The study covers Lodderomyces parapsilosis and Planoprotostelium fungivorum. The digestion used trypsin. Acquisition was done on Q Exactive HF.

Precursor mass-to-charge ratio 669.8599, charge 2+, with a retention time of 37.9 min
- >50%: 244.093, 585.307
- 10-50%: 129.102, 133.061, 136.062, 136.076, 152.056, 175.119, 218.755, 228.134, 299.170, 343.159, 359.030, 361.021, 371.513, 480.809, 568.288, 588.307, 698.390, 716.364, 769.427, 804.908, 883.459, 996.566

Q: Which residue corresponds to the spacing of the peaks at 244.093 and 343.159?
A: The gap amounts to 99.066; the matching residue is valine (V) at residue mass 99.068.

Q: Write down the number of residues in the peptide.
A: Residue count: 12.

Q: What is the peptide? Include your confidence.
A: DQVLNAIPANQR
Estimated probability: 0.99

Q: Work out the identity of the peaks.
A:
- 175.119: y1 +R
- 585.307: y5
- 698.390: y6 +I
- 769.427: y7 +A
- 883.459: y8 +N
- 996.566: y9 +L
- 244.093: b2 +DQ
- 343.159: b3 +V
- 568.288: y5-NH3
- 228.134: internal-QV
- 299.170: internal-LNA

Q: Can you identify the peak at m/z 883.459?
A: m/z 883.459 = y8; the last 8 residues (NAIPANQR), charge 1+.

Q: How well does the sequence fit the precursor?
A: +0.1 ppm, based on a calculated m/z of 669.8599.